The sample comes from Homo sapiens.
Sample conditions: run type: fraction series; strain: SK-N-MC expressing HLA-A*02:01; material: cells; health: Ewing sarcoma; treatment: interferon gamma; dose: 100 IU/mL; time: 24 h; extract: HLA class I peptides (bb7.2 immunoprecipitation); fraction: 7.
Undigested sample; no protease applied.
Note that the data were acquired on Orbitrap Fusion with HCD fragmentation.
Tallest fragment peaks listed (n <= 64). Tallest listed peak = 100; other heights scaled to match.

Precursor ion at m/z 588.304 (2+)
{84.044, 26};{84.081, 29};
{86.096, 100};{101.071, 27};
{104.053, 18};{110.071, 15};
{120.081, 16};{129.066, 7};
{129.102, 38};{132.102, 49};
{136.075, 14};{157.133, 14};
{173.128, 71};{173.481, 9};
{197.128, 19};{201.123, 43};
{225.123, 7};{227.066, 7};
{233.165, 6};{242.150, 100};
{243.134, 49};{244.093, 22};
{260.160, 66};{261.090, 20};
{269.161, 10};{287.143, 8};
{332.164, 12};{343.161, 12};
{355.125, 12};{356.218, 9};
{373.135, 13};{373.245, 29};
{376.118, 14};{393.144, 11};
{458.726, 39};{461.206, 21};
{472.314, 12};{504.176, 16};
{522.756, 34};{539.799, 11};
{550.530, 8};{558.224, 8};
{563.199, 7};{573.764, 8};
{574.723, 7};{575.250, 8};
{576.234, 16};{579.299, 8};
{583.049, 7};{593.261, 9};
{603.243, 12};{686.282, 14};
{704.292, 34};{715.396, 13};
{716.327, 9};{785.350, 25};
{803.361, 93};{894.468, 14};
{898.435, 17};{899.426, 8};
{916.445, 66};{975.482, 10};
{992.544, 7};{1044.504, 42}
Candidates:
#1 SLMEDQVLQL - 99%
PTMs: none
Elemental formula: C50H86N12O18S
Calculated mass: 1174.5904 Da
Share of listed intensity explained: 74%
Bonds covered: 8 of 9
Measured neutral mass: 1174.593 Da
Marked peaks: immonium E-H2O 84.04 | immonium L/I 86.10 | immonium Q 101.07 | immonium M 104.05 | y1 132.10 | a2 173.13 | b2 201.12 | y2-H2O 242.15 | y2-NH3 243.13 | DQ internal 244.09 | y2 260.16 | ME internal 261.09 | b3 332.16 | DQV internal 343.16 | EDQ-H2O internal 355.13 | y3-NH3 356.22 | EDQ internal 373.14 | y3 373.25 | MED internal 376.12 | b4 461.21 | y4 472.31 | MEDQ internal 504.18 | b5-H2O 558.22 | b5 576.23 | prec-H2O^2 579.30 | b6-H2O 686.28 | b6 704.29 | y6 715.40 | b7-H2O 785.35 | b7 803.36 | b8-H2O 898.44 | b8-NH3 899.43 | b8 916.45 | y8 975.48 | b9 1044.50